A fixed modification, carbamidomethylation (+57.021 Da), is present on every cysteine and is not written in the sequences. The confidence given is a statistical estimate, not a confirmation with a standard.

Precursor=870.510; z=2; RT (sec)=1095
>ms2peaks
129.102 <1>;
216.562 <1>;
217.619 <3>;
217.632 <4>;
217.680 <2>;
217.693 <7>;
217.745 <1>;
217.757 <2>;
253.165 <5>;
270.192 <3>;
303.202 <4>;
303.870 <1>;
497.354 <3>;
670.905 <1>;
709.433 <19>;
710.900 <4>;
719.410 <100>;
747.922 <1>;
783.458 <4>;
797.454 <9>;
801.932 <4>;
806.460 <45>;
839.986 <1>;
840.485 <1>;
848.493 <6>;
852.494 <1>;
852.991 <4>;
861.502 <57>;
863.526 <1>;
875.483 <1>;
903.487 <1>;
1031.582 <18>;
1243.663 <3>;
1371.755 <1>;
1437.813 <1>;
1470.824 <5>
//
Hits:
  IRVKPDRTGVVTDGVK	99%
Modified residues: none | Monoisotopic mass: 1739.0054 Da | From protein: Electron transfer flavoprotein subunit beta (ETFB, P38117) | Protein's organism: Homo sapiens
Fragment matches: 129.102 (y1-H2O) | 253.165 (b2-NH3) | 270.192 (b2) | 303.202 (y3) | 497.354 (b4) | 709.433 (b6) | 710.900 (b13-NH3++) | 719.410 (b13++) | 747.922 (b14++) | 797.454 (b15++) | 861.502 (precursor-H2O++) | 875.483 (y9) | 1031.582 (y10) | 1243.663 (y12) | 1371.755 (y13) | 1437.813 (b13) | 1470.824 (y14)

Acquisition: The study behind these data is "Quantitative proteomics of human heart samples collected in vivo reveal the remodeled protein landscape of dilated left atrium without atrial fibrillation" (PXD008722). Sample organism: Homo sapiens. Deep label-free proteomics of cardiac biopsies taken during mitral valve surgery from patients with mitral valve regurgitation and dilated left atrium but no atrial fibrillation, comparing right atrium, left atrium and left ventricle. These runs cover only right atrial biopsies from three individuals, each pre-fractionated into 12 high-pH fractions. The sample: material: right atrium biopsy; clinical group: mitral valve regurgitation; fraction: 2. The enzyme used for digestion was trypsin. Spectra from Q Exactive, fragmentation method HCD.